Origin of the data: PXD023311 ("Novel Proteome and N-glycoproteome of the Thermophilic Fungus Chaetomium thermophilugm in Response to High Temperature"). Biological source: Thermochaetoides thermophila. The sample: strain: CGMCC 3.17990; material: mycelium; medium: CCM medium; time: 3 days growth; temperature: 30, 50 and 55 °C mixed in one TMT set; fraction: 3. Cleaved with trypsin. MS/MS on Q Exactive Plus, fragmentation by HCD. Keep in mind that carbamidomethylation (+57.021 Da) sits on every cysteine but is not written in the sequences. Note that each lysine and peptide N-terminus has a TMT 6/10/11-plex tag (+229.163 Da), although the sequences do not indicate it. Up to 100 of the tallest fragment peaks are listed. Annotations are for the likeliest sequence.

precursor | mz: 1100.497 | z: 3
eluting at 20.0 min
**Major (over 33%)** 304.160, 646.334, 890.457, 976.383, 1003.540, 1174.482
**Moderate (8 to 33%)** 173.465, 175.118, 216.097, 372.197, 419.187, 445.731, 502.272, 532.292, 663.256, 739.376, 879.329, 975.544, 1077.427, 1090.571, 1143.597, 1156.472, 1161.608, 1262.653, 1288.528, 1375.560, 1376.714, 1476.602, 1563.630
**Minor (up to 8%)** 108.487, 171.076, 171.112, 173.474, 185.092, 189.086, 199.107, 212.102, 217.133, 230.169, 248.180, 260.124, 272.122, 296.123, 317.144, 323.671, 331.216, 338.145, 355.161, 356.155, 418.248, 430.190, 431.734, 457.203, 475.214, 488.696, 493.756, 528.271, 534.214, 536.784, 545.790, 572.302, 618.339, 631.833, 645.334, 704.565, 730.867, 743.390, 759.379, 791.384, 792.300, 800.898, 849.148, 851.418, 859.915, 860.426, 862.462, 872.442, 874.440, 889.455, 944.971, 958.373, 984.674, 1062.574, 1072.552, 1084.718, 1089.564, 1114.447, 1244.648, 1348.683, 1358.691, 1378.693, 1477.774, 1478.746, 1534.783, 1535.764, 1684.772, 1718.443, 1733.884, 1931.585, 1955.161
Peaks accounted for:
  175.118 y1+
  304.160 y2+
  419.187 y3+
  534.214 y4+
  663.256 y5+
  792.300 y6+
  879.329 y7+
  976.383 y8+
  488.696 y8++
  1077.427 y9+
  1174.482 y10+
  1288.528 y11+
  1375.560 y12+
  1476.602 y13+
  1563.630 y14+
  331.216 b1+
  418.248 b2+
  532.292 b3+
  646.334 b4+
  743.390 b5+
  890.457 b6+
  1003.540 b7+
  1090.571 b8+
  1161.608 b9+
  1262.653 b10+
  1534.783 b13+
  958.373 y8-H2O+
  1156.472 y10-H2O+
  872.442 b6-H2O+
  1072.552 b8-H2O+
  1143.597 b9-H2O+
  1244.648 b10-H2O+
  1358.691 b11-H2O+
  618.339 a4+
  862.462 a6+
  975.544 a7+
  1062.574 a8+
  171.076 int. TS-H2O
  171.112 int. PT-CO
  185.092 int. PS
  189.086 int. TS
  199.107 int. PT
  212.102 int. NP
  216.097 int. TN
  260.124 int. SAT
  317.144 int. TNT
  230.169 whole tag
ID: TSNNPFLSATNTGTTSTSNPTPSEEDDER
Match confidence: 0.99
Close rivals: nothing close
Modified residues: only the fixed ones
Elemental formula: C131[13C]4H212N37[15N]O58
Explained intensity: 75%
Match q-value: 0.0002
Taxon: Chaetomium thermophilum
Measured neutral mass: 3298.469 Da